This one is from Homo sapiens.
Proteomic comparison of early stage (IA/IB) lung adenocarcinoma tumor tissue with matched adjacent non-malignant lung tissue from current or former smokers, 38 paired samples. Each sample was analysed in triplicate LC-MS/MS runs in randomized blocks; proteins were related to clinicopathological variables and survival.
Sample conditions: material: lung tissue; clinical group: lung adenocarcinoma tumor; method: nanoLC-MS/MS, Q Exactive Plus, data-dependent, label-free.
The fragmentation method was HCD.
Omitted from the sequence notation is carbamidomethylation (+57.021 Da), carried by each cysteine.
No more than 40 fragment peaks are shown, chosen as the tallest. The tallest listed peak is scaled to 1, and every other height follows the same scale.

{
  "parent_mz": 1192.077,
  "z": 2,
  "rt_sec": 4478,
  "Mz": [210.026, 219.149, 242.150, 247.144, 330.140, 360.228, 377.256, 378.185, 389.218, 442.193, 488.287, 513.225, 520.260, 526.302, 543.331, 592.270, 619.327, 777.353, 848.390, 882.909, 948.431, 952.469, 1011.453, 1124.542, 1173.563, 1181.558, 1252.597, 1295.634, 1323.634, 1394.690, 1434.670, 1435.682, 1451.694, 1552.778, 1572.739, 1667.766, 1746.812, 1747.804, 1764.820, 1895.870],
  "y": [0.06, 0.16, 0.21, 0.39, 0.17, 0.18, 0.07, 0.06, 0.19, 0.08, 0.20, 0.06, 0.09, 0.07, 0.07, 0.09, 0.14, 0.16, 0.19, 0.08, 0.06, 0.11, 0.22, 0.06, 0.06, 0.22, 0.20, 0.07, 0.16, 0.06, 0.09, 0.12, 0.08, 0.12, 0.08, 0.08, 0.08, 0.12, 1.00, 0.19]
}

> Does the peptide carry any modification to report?
None.

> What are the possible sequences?
VFLQMPSEQAAGLYAGQYVHSS
Probability correct: 99%

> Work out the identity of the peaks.
219.149: a_2, 242.150: LQ internal, 247.144: b_2, 330.140: y_3, 360.228: b_3, 389.218: FLQ internal, 442.193: PSEQ internal, 488.287: b_4, 520.260: FLQM internal, 592.270: y_5, 619.327: b_5, 777.353: y_7, 848.390: y_8, 882.909: y_17++, 948.431: y_18++, 1011.453: y_9, 1124.542: y_10, 1181.558: y_11, 1252.597: y_12, 1323.634: y_13, 1434.670: y_14-NH3, 1435.682: y_14-NH3 13C, 1451.694: y_14, 1667.766: y_16, 1746.812: y_17-H2O, 1747.804: y_17-NH3, 1764.820: y_17, 1895.870: y_18

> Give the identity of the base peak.
m/z 1764.820: y_17, the last 17 residues (PSEQAAGLYAGQYVHSS), charge 1+.